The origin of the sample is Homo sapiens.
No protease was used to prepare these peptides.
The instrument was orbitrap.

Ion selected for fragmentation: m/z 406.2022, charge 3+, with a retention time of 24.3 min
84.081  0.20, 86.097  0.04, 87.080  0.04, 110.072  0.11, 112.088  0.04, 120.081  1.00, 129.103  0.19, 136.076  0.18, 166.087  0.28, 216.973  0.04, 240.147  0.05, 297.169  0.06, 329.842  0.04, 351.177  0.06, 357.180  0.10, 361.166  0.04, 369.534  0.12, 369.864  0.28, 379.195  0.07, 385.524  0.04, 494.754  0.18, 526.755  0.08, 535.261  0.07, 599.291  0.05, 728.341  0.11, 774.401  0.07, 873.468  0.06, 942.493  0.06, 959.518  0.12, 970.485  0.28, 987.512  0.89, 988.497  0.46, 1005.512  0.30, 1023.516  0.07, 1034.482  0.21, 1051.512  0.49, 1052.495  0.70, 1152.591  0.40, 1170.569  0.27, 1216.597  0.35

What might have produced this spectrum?
1) RM[Oxidation]GKERYNF (99%)

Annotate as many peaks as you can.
{"84.081": "Imm-K-NH3", "112.088": "Imm-R-NH3", "120.081": "Imm-F", "136.076": "Imm-Y", "166.087": "y1", "240.147": "b2-CH4SO", "297.169": "b3-CH4SO", "361.166": "b3", "379.195": "b6-NH3(2+)", "599.291": "y4", "728.341": "y5", "774.401": "b6", "873.468": "b7-CH4SO", "987.512": "b8-CH4SO", "1023.516": "a8", "1034.482": "b8-NH3", "1051.512": "b8", "1216.597": "p"}